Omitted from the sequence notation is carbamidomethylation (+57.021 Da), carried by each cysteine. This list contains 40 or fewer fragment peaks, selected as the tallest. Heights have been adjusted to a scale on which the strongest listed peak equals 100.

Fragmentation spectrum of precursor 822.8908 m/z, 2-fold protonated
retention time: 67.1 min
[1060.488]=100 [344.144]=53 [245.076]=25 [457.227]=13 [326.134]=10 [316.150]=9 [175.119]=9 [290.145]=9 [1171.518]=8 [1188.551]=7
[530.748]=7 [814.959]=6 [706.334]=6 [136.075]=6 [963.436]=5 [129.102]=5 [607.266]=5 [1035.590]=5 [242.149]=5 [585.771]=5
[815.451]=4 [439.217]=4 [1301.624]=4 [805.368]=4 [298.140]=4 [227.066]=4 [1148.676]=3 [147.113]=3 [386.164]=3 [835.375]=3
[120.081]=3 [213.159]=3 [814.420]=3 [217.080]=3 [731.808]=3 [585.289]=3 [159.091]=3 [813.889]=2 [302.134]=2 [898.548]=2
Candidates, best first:
  (ac)-SDVLQPGAEVTTDDR	probable
Modifications: acetylation on the N-terminus | Formula: C67H109N19O29 | Monoisotopic mass: 1643.7639 Da | Matched intensity: 83% | Bond coverage: 10 of 14 | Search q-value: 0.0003 | Stretches of unproven order: S1-D2, G7-A8, T11-D13
What each peak is:
[1060.488]=100[y10] [344.144]=53[b3] [245.076]=25[b2] [457.227]=13[b4] [326.134]=10[b3-H2O] [316.150]=9[a3] [175.119]=9[y1] [290.145]=9[y2] [1171.518]=8[y11-NH3] [1188.551]=7[y11]
[530.748]=7[y10^2] [814.959]=6[n/a] [706.334]=6[y6] [136.075]=6[n/a] [963.436]=5[y9] [129.102]=5[n/a] [607.266]=5[y5] [1035.590]=5[n/a] [242.149]=5[internal-LQ] [585.771]=5[y11-H2O^2]
[815.451]=4[n/a] [439.217]=4[b4-H2O] [1301.624]=4[y12] [805.368]=4[n/a] [298.140]=4[n/a] [227.066]=4[b2-H2O] [1148.676]=3[n/a] [147.113]=3[n/a] [386.164]=3[n/a] [835.375]=3[y7]
[120.081]=3[n/a] [213.159]=3[internal-VL] [814.420]=3[n/a] [217.080]=3[a2] [731.808]=3[n/a] [585.289]=3[b5] [159.091]=3[n/a] [813.889]=2[parent-H2O^2] [302.134]=2[n/a] [898.548]=2[n/a]

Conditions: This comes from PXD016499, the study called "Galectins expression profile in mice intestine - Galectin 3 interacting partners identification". Source species: Mus musculus. The sample: strain: C57BL/6; material: jejunum enterocytes. The digesting enzyme was trypsin. Fragmentation was carried out by HCD.